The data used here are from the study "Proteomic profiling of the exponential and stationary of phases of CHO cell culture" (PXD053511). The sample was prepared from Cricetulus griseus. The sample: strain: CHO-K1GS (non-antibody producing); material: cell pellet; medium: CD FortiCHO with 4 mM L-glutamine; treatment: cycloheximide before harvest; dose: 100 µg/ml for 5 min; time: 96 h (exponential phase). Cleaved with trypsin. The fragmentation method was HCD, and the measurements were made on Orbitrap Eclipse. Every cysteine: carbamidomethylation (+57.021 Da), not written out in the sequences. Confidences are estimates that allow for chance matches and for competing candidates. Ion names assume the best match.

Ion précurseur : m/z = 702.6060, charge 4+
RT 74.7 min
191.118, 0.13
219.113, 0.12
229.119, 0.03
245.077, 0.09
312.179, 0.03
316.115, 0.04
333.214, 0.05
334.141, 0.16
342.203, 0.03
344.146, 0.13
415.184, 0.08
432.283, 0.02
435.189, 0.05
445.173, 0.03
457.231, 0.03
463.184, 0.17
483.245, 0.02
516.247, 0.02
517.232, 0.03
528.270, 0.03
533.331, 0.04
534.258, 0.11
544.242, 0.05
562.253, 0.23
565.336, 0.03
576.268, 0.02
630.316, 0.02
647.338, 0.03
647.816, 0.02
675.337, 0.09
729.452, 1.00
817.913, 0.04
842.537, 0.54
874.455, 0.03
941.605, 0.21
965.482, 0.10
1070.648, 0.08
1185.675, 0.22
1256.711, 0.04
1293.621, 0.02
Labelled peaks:
m/z 312.179: y2
m/z 219.113: y5(3+)
m/z 965.482: y8
m/z 483.245: y8(2+)
m/z 1293.621: y11
m/z 817.913: y14(2+)
m/z 874.455: y15(2+)
Leading candidate: QKEVNENFAIDLIAEQPVNEVDHR
Assignment confidence: probable
Elemental formula: C121H191N35O42
Calculated mass: 2806.3886 Da
Mass error: +2.2 ppm
Matched intensity: 9%
Cleavages seen: 6 of 23
Order taken from the database: Q1-A9, D11-I13, A14-Q16, P17-N19, E20-D22, H23-R24
Looks chimeric with: FADEVIPVTVSVK (2+, m/z 702.39): y3 333.214, b3 334.141, y4 432.283, b4 463.184, y5 533.331, b5 562.253, b6 675.337, y7 729.452, y8 842.537, y9 941.605, y10 1070.648, y11 1185.675, y12 1256.711